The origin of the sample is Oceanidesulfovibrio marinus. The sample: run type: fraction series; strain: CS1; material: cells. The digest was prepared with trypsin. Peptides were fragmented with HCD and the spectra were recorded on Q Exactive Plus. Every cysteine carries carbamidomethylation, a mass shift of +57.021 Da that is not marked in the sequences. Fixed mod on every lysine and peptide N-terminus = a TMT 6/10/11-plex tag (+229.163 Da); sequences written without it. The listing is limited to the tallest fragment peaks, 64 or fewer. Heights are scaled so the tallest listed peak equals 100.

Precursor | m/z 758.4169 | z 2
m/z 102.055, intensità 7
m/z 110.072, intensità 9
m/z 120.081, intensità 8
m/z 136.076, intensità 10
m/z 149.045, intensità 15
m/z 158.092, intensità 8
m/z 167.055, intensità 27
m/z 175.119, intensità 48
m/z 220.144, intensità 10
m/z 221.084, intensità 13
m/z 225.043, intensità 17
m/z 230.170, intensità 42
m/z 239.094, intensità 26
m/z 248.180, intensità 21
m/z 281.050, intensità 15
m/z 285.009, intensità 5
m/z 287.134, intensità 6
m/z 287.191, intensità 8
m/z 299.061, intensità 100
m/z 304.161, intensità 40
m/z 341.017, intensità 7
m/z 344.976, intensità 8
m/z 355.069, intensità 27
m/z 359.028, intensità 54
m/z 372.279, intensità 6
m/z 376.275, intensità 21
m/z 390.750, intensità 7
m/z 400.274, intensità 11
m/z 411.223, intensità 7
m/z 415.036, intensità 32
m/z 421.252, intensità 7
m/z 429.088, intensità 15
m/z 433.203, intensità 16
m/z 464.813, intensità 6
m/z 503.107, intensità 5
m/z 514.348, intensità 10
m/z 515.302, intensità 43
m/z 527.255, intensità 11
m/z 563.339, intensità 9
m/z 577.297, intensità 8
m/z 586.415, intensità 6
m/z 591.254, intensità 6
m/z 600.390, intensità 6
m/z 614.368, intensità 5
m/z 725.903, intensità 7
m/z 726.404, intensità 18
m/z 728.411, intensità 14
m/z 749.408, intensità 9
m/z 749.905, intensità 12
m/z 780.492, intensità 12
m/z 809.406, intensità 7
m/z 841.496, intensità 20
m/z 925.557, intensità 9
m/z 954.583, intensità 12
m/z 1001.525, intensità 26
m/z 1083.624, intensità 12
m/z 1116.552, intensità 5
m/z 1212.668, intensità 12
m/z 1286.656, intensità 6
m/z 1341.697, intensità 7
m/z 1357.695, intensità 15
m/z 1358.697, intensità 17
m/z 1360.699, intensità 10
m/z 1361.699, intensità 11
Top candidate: GLDVNLIEEER (confidence 0.99)
Chemical formula: C62[13C]4H111N16[15N]O23
Monoisotopic mass: 1514.8143 Da
Cleavages seen: 10 of 10
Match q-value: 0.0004
Source protein: DNA-directed RNA polymerase subunit beta (rpoB, A0ABX6NLD5)
Residues: 1350-1360
Species: Oceanidesulfovibrio marinus
Termini: one end was not made by the enzyme
Order taken from the database: none
Marked peaks: y1 (175.119), b3 (515.302), cleaved tag (230.170), y2 (304.161), y8 (1001.525), b6 (841.496), y3 (433.203), b5 (728.411), precursor-NH3^2 (749.905), b9 (1212.668), b7 (954.583), b8 (1083.624), b2 (400.274), precursor-H2O^2 (749.408), b1 (287.191), y1-NH3 (158.092), imm E (102.055), b10 (1341.697), y2-NH3 (287.134), a2 (372.279), y9 (1116.552), b4 (614.368)